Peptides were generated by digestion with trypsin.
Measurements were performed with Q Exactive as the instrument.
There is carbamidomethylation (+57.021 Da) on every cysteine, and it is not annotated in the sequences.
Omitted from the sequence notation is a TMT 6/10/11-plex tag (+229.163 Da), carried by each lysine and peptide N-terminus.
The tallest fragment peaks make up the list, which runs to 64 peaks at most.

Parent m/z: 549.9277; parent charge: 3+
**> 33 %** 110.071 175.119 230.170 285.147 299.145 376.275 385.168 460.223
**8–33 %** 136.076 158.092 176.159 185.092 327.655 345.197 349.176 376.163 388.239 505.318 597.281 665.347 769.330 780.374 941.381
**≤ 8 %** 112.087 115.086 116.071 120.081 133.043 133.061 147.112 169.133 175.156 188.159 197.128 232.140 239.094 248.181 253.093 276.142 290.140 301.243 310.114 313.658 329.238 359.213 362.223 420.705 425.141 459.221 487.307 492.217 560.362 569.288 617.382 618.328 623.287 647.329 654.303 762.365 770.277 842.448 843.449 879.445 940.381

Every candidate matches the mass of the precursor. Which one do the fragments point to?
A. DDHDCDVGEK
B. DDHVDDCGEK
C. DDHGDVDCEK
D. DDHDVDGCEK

Answer: C (DDHGDVDCEK). Matched b and y fragment ions: 6 for A, 6 for B, 14 for C and 8 for D.

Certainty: 99%
Peaks accounted for: 376.275 y1 | 505.318 y2 | 665.347 y3 | 780.374 y4 | 879.445 y5 | 345.197 b1 | 460.223 b2 | 597.281 b3 | 299.145 b3^2 | 654.303 b4 | 327.655 b4^2 | 769.330 b5 | 385.168 b5^2 | 492.217 b7^2 | 487.307 y2-18 | 762.365 y4-18 | 290.140 b3-18^2 | 376.163 b5-18^2 | 569.288 a3 | 253.093 internal DH | 310.114 internal DHG | 425.141 internal DHGD | 110.071 imm(H) | 133.043 imm(C(cam)) | 230.170 tag ion